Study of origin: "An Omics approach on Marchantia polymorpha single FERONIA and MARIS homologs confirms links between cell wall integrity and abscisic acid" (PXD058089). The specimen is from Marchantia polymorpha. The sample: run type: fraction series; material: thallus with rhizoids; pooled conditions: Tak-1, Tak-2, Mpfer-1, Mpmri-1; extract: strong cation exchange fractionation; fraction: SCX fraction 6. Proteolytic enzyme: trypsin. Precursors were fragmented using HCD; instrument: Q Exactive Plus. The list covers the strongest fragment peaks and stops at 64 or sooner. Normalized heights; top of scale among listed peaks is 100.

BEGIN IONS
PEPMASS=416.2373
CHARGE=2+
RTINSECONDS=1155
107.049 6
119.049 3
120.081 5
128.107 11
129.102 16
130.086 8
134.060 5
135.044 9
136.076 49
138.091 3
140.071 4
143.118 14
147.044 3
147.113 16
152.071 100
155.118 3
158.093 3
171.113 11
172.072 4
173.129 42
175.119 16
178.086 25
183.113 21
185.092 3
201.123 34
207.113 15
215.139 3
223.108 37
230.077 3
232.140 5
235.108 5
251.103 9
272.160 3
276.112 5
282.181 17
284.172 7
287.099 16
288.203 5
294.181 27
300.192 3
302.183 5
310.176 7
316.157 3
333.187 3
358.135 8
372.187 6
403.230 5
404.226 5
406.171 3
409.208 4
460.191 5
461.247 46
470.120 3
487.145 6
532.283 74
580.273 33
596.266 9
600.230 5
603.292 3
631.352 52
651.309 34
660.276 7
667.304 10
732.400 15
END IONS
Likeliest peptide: VTVAGATGR
Conf.: very strong
Molecular formula: C34H62N12O12
Calculated mass: 830.4610 Da
Error: -1.2 ppm
Share of listed intensity explained: 37%
Bond coverage: 8 of 8
Source protein: NAD(P)-binding domain-containing protein (AXG93_685s1050, A0A176WFE3)
Protein positions: 536-544
Protein's organism: Marchantia polymorpha
Order not shown by the fragments: none
Fragment assignments: 158.09 y1-NH3, 173.13 a2, 175.12 y1, 183.11 b2-H2O, 201.12 b2, 232.14 y2, 272.16 int(TVA), 282.18 b3-H2O, 300.19 b3, 333.19 y3, 404.23 y4, 461.25 y5, 532.28 y6, 631.35 y7, 732.40 y8